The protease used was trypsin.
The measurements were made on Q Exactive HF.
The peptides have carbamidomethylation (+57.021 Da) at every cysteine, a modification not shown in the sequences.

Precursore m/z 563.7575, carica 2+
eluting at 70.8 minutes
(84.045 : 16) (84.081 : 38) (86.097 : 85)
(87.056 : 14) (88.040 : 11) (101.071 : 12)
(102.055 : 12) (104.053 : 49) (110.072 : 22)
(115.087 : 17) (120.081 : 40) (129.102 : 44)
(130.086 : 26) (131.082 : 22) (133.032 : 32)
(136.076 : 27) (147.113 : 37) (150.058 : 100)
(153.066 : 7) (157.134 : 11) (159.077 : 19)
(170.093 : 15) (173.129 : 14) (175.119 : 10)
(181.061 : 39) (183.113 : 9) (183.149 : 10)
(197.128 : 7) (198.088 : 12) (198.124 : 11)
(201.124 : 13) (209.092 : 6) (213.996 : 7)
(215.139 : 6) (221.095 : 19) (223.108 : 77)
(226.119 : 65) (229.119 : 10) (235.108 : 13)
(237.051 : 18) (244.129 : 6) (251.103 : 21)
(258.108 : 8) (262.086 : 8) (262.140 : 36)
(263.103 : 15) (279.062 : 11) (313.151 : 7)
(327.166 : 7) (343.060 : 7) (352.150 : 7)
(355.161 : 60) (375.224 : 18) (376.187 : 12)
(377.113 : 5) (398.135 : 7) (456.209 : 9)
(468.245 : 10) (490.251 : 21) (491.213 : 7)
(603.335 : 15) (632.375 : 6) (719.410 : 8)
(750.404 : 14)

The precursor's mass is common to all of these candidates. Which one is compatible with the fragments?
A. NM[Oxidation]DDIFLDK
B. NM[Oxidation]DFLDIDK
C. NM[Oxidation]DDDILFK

B = NM[Oxidation]DFLDIDK. Matched b and y fragment ions: 6 for A, 8 for B and 4 for C.

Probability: 99%
Assigned peaks:
86.097	imm L/I
104.053	imm M
129.102	y1-H2O+
120.081	imm F
84.081	imm K-NH3
147.113	y1+
262.140	y2+
130.086	y1-NH3+
490.251	y4+
375.224	y3+
603.335	y5+
87.056	a1+
750.404	y6+
376.187	DFL internal
198.088	b2-CH4SO+
88.040	imm D
262.086	b2+
491.213	DFLD internal
244.129	y2-H2O+
377.113	b3+